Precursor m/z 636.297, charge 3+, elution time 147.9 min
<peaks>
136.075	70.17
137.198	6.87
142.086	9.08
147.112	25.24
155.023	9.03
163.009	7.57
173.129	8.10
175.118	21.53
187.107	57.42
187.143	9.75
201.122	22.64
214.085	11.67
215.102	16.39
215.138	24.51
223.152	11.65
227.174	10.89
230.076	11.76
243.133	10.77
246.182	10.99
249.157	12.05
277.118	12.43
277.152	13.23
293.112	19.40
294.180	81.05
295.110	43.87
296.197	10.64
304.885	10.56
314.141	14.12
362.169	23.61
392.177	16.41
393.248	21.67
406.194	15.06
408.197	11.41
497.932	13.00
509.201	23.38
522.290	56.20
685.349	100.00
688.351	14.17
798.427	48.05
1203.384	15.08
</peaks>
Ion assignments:
* 147.11 = y1
* 294.18 = y2
* 393.25 = y3
* 522.29 = y4
* 685.35 = y5
* 798.43 = y6
* 215.10 = b2
* 362.17 = b3
* 509.20 = b4
* 277.15 = y2-NH3
* 187.11 = a2
* 215.14 = internal-LE-CO
* 230.08 = internal-DN
* 243.13 = internal-LE
* 293.11 = internal-YE
* 295.11 = internal-FM[Oxidation]
* 392.18 = internal-YEV
* 406.19 = internal-ELY
* 136.08 = imm(Y)
Sequence: DVFM[Oxidation]LEDNELYEVFK
Estimated probability: 0.99
Molecular formula: C87H127N17O29S | Calculated monoisotopic mass: 1905.8706 Da | Intensity explained: 73% | Bonds covered: 9 of 14 | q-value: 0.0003 | Neutral mass: 1905.869 Da

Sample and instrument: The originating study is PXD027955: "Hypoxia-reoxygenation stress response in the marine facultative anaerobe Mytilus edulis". This one is from Mytilus edulis. Proteins were proteolysed with trypsin. The instrument in this experiment was Q Exactive.